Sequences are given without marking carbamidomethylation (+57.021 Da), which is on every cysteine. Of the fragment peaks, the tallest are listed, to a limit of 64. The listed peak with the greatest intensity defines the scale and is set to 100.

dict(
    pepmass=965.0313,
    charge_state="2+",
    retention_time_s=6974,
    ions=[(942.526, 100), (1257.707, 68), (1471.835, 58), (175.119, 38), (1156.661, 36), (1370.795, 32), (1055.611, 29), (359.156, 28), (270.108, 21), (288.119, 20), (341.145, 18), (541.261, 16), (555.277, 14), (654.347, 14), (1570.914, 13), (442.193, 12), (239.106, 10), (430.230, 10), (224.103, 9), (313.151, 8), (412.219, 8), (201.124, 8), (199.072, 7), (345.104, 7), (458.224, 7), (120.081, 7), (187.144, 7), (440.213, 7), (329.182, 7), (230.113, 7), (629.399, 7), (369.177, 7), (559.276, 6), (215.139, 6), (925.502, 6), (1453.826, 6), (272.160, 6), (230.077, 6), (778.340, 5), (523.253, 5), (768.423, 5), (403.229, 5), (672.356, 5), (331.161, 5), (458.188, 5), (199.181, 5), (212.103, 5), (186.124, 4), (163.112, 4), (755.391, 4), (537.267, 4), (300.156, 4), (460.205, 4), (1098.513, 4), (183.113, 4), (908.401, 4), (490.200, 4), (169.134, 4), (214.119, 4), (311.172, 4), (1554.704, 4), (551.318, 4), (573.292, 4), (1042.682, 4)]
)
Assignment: ESAAVTLTTLPSELLLDR - 99%
PTMs: none; Chemical formula: C84H145N21O30; Theoretical neutral mass: 1928.0466 Da; Precursor mass error: +0.7 ppm; Intensity explained: 78%; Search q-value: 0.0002; Organism: Homo sapiens; Measured neutral mass: 1928.048 Da
Peak labels: 942.526 [y8], 1257.707 [y11], 1471.835 [y13], 175.119 [y1], 1156.661 [y10], 1370.795 [y12], 1055.611 [y9], 359.156 [b4], 270.108 [b3-18], 288.119 [b3], 341.145 [b4-18], 541.261 [b6-18], 654.347 [b7-18], 1570.914 [y14], 430.230 [a5], 201.124 [internal VT], 199.072 [b2-18], 458.224 [b5], 187.144 [internal TL-28], 440.213 [b5-18], 329.182 [internal SAAV], 230.113 [internal SAA], 629.399 [y5], 559.276 [b6], 215.139 [internal TL], 925.502 [y8-17], 1453.826 [y13-18], 272.160 [internal AVT], 403.229 [y3], 672.356 [b7], 331.161 [a4], 212.103 [internal SAA-18], 755.391 [b8-18], 183.113 [internal VT-18]

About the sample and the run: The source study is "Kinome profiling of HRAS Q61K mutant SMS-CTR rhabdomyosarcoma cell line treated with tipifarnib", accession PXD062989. Origin (species): Homo sapiens. Conditions of this sample: strain: SMS-CTR; material: rhabdomyosarcoma cell line; genotype: HRAS Q61K mutant; extract: multiplexed kinase inhibitor bead enrichment. The proteins were cleaved with trypsin. Measured on Q Exactive HF (HCD).